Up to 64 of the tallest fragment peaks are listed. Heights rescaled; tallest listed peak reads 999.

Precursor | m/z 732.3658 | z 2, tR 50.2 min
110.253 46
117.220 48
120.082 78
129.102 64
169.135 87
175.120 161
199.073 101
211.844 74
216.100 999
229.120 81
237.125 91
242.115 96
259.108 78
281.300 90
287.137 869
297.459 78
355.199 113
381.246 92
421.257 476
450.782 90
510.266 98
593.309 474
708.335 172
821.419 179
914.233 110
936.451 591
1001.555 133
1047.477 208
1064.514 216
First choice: TNALQDLDGN[Deamidated]VFR (0.99)
PTMs: deamidation on N10; Molecular formula: C62H98N18O23; Precursor error: +8.1 ppm; Backbone bonds with an ion: 9 of 12; Protein's organism: Homo sapiens; Observed mass: 1462.717 Da; Order taken from the database: T1-N2, G9-N10, V11-F12
Peaks accounted for:
175.120	y1
421.257	y3
593.309	y5
708.335	y6
821.419	y7
936.451	y8
1064.514	y9
216.100	b2
287.137	b3
1047.477	y9-NH3
199.073	b2-NH3
510.266	b5-H2O
229.120	DL internal
120.082	imm(F)

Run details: The sample was sourced from Homo sapiens. Fragment ions were generated by HCD.